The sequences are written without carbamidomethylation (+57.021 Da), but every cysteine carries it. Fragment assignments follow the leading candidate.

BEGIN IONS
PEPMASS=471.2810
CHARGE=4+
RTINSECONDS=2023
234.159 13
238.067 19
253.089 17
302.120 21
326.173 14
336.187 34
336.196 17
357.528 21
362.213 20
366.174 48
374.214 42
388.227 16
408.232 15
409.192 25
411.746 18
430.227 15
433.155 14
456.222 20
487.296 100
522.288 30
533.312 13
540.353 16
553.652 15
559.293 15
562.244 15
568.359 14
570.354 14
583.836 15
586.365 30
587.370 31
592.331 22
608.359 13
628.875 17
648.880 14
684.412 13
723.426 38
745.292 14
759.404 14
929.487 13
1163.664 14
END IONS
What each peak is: 374.214 is y4 | 487.296 is y5 | 586.365 is y6 | 723.426 is y7 | 362.213 is y7 2+ | 411.746 is y8 2+ | 533.312 is y10 2+ | 388.227 is y11 3+ | 648.880 is b11 2+ | 522.288 is b9-NH3 2+ | 366.174 is internal-LDH
Proposed sequence: LLDHIKPDKVHVLAAGR (prob. 0.90)
Mods: none
Elemental formula: C85H144N26O22
Theoretical neutral mass: 1881.0949 Da
Backbone bonds with an ion: 7 of 16
Source protein: ATP-dependent transporter SufC (sufC, A0A0H3C8K7)
Taxon: Caulobacter vibrioides
Observed mass: 1881.095 Da

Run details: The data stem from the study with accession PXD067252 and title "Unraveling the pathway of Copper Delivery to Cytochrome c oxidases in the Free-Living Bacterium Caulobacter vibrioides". The sample was sourced from Caulobacter vibrioides NA1000. Proteins were proteolysed with trypsin. The measurements were made on timsTOF Pro.